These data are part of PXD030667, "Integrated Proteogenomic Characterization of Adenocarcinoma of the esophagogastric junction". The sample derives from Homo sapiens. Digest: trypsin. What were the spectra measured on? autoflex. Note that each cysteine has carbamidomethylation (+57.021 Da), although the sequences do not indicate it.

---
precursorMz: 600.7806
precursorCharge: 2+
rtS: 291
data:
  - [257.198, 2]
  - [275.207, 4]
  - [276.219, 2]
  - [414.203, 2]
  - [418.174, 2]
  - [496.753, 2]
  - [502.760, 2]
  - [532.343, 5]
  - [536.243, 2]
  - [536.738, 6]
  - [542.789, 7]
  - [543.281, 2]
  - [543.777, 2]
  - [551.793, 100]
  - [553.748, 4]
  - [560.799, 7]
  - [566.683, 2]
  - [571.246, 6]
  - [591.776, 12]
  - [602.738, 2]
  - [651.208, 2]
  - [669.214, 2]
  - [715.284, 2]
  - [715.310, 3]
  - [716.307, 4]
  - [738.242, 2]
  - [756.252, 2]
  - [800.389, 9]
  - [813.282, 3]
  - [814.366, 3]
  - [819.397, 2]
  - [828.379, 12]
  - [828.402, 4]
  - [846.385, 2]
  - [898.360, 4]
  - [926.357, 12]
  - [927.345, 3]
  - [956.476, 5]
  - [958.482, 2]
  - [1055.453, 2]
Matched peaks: 275.21 = y2 +KK; 532.34 = y5 +SGL; 814.37 = y7 +S[+79.9663]D; 756.25 = b6; 926.36 = b8 +GL; 257.20 = y2-18; 571.25 = b5-98; 651.21 = b5-18; 738.24 = b6-18; 828.38 = b8-98; 956.48 = b9-98; 898.36 = a8; 551.79 = precursor-98(2+); 591.78 = precursor-18(2+)
First choice: RTES[+79.9663]DSGLKK
Estimated probability: 90%
Not ruled out: RT[+79.9663]ESDSGLKK (prob. 5%)
The fragments leave the site open.
Mods: phosphorylation on S4
Theoretical neutral mass: 1199.5547 Da
Precursor mass error: -6.7 ppm
Explained intensity: 68%
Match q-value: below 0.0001
Source protein: A-kinase anchor protein 13 (AKAP13, Q12802)
Organism: Homo sapiens
Order not fixed by the main ion series: R1-E3, S4-D5, G7-L8